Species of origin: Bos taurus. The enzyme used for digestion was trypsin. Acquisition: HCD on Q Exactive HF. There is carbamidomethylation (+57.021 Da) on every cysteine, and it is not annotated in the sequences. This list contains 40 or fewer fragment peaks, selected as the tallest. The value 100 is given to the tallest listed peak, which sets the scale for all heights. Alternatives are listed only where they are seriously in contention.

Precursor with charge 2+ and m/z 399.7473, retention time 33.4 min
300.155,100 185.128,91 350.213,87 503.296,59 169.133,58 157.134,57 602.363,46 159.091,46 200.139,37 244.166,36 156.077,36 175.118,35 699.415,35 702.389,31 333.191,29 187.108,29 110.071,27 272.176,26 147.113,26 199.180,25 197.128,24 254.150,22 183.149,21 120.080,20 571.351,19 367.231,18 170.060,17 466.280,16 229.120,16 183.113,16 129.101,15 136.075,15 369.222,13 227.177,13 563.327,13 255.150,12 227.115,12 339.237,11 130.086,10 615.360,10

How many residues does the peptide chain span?
It contains 7 residues.

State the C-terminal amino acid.
Lysine, symbol K.

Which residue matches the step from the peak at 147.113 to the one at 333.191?
The difference is 186.078, which corresponds to tryptophan (W), residue mass 186.079.

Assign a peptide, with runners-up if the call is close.
  VPVGLWK	98%

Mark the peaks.
y1 147.113, y2 333.191, y4 503.296, y5 602.363, y6 699.415, y6²⁺ 350.213, b2 197.128, y1-H2O 129.101, y1-NH3 130.086, a2 169.133, PVG internal 254.150, PVGL internal 367.231, imm. W 159.091

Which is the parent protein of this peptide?
Large ribosomal subunit protein bL28m (MRPL28, Q2HJJ1), residues 6 to 12.